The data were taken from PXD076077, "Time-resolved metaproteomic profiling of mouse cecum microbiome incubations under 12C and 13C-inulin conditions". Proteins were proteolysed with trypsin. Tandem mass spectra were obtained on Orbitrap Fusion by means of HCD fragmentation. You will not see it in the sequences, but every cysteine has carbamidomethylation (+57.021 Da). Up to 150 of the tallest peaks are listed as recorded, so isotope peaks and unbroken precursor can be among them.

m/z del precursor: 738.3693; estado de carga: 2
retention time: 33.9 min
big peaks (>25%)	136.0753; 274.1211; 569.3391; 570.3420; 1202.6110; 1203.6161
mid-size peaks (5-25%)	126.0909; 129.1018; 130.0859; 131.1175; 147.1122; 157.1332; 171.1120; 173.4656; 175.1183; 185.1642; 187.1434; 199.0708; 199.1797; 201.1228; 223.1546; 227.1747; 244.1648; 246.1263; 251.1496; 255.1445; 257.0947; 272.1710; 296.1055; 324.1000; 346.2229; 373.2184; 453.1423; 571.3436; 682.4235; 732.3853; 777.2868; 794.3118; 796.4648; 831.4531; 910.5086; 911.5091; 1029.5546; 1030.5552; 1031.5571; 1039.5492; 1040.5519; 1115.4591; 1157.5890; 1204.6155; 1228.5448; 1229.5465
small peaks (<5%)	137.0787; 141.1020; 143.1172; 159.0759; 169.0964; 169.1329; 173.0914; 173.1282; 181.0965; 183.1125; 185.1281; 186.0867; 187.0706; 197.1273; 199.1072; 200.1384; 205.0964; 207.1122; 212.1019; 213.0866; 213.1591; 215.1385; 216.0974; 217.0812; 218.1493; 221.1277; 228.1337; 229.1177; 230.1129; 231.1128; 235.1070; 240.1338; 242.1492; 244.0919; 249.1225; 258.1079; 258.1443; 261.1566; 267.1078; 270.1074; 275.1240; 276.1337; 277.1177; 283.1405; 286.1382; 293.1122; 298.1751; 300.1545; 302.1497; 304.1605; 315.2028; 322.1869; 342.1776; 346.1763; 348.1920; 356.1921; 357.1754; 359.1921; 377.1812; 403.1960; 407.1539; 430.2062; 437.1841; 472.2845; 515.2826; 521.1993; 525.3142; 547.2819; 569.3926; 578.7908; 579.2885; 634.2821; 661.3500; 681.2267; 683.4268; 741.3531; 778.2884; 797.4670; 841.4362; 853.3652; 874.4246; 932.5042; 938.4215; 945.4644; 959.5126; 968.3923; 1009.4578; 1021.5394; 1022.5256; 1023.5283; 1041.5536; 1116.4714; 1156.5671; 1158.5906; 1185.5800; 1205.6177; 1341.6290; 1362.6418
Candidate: none found